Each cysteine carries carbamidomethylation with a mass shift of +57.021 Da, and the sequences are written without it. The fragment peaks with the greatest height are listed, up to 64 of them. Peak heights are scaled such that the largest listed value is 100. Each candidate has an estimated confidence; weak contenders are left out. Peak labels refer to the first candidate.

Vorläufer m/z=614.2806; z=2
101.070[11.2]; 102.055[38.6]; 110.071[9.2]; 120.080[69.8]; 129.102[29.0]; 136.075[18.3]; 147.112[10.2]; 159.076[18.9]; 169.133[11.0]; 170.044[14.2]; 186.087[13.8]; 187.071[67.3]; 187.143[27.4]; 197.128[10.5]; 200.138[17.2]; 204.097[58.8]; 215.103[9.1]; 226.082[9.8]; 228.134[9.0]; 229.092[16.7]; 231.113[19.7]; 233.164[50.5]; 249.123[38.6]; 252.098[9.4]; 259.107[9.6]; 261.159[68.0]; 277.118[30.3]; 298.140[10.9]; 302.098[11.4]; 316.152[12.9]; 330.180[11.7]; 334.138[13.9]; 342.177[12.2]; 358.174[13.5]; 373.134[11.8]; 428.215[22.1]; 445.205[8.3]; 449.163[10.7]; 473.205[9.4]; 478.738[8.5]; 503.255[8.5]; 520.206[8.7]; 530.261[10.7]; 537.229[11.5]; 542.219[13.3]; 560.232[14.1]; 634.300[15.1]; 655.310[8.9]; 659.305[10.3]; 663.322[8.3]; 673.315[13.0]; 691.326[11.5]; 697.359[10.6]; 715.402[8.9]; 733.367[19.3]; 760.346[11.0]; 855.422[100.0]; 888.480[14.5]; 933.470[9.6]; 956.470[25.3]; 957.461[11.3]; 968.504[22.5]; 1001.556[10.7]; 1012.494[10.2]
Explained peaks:
y2 204.097
y5 537.229
b2 277.118
b6 691.326
y2-H2O 186.087
y2-NH3 187.071
y4-NH3 373.134
y5-NH3 520.206
b2-H2O 259.107
b3-H2O 358.174
b4-H2O 473.205
b5-H2O 560.232
b6-H2O 673.315
a1 102.055
a2 249.123
int. DSL-H2O 298.140
int. DSL 316.152
int. FGE 334.138
Imm-F 120.080
Leading candidate: EFVDSLFGENA
Match confidence: fairly high
Could also be: none close
PTMs: none
Molecular formula: C55H78N12O20
Precursor mass error: +0.9 ppm
Matched intensity: 37%
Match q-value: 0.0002
Observed mass: 1226.547 Da
Residues the ladder does not order: E1-F2, V3-L6, F7-E9, N10-A11
Probably co-isolated: NNLLGNALANIVMANGNK/3 at m/z 614.32, with y1 147.112, b2 229.092, b3 342.177, y5 503.255, y6 634.300, b7 697.359, y7 733.367

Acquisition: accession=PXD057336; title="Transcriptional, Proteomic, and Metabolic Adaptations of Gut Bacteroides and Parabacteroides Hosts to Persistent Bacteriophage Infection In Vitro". Cleaved with trypsin. Peptides were fragmented with HCD and the spectra were recorded on Orbitrap Exploris 480.